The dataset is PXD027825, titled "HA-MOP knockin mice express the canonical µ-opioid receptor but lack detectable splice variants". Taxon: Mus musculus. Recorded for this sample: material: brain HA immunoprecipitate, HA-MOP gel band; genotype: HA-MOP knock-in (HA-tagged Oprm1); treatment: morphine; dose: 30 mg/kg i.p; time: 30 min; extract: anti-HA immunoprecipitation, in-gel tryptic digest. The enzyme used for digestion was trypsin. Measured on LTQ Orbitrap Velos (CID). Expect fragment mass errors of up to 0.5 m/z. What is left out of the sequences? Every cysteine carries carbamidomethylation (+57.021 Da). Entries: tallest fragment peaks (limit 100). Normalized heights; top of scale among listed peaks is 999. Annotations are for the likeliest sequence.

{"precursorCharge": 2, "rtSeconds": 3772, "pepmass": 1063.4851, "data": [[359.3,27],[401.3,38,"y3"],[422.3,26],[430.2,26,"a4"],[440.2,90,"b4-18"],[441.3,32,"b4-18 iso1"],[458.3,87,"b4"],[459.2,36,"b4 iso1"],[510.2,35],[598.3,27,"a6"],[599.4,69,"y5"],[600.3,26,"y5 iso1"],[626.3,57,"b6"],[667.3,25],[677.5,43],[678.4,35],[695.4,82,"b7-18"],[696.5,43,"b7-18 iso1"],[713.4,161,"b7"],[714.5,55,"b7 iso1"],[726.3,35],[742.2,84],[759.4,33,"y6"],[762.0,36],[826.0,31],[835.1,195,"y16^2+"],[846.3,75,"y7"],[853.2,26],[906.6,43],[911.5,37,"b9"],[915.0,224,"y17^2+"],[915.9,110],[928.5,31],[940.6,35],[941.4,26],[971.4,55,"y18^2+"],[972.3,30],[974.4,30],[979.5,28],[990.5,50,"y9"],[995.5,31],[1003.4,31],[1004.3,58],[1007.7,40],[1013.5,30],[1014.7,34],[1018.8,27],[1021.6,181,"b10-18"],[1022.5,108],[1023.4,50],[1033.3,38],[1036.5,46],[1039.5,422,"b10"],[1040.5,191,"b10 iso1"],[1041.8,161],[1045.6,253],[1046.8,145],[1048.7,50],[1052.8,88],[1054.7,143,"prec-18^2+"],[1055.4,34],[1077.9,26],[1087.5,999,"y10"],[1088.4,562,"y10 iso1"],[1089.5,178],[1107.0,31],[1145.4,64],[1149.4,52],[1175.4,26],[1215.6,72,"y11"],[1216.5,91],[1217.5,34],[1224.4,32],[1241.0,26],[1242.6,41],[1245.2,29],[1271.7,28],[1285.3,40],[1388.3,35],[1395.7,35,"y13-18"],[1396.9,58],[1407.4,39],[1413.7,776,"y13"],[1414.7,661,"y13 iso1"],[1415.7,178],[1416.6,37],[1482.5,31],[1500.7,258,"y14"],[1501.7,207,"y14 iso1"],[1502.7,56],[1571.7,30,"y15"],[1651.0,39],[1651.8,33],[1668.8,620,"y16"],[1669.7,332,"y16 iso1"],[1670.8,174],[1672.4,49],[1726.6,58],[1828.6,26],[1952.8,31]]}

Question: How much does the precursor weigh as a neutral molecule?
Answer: 2124.956 Da, the result of (m/z minus 1.00728) times 2.

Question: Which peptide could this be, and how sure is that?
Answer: PSLCPASPTQPGSSCPTPER
How sure: 99%
Also possible: n/a

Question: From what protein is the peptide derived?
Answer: Embryonal Fyn-associated substrate (Efs, Q64355), residues 74 to 93.

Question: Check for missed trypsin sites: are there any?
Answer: Zero.

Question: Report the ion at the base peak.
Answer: The ion y10 gives the peak at m/z 1087.5; it corresponds to the last 10 residues (PGSSCPTPER), charge 1+.